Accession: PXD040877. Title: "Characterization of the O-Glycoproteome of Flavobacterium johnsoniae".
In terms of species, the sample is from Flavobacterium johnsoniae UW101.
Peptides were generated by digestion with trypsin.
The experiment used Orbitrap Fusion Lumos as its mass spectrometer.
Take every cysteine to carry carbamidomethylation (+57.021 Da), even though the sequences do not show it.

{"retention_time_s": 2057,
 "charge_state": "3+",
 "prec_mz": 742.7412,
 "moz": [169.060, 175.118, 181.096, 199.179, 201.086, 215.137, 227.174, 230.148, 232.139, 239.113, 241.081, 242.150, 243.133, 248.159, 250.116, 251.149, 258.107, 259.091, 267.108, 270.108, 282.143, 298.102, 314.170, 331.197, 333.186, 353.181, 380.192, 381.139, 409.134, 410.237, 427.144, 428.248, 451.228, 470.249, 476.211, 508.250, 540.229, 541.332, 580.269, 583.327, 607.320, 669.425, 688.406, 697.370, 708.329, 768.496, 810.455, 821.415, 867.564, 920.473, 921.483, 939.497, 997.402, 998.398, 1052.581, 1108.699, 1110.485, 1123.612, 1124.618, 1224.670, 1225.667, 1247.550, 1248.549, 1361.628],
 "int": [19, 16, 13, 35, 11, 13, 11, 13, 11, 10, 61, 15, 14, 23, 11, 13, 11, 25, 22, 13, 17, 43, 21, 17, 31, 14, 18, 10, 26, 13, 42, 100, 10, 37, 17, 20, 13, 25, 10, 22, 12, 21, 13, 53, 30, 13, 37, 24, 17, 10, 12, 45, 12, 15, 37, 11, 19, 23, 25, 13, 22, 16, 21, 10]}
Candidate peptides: {"IIKELQNYTALEINLHTGR": "near certain"}
Modified residues: none; Theoretical neutral mass: 2225.2168 Da; Intensity explained: 31%; Bond coverage: 12 of 18; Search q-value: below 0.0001; Order not fixed by the main ion series: K3-Y8
Matched peaks:
* 697.370 = y6
* 939.497 = y8
* 810.455 = y7
* 470.249 = y4
* 1052.581 = y9
* 199.179 = a2
* 333.186 = y3
* 1124.618 = y10 isotope
* 1123.612 = y10
* 583.327 = y5
* 314.170 = int. ALE
* 175.118 = y1
* 1224.670 = y11
* 921.483 = y8-H2O
* 227.174 = b2
* 232.139 = y2